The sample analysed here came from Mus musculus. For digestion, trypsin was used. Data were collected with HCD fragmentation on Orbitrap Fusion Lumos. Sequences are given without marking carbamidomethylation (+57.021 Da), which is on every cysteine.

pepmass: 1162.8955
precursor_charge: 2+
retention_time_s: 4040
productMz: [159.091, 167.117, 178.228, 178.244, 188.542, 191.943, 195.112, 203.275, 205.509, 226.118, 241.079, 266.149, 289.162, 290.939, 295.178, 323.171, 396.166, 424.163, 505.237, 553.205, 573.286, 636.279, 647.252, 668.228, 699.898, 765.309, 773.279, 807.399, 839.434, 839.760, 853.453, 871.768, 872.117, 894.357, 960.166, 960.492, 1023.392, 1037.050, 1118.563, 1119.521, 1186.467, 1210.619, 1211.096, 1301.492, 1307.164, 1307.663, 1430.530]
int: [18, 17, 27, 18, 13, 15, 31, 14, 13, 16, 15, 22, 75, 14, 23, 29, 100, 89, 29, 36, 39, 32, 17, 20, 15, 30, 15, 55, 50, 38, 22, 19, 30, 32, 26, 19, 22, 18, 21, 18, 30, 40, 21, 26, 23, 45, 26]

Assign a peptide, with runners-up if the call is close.
(pyro)-QGS(ph)WEDEEDYEEEMTDNR
How sure: 99%

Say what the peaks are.
159.091 imm W; 289.162 y2; 424.163 b4-H3PO4; 505.237 y4; 553.205 b5-H3PO4; 636.279 y5; 668.228 b6-H3PO4; 765.309 y6; 894.357 y7; 1023.392 y8; 1186.467 y9; 1301.492 y10; 1430.530 y11

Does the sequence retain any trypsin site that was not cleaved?
No missed cleavages.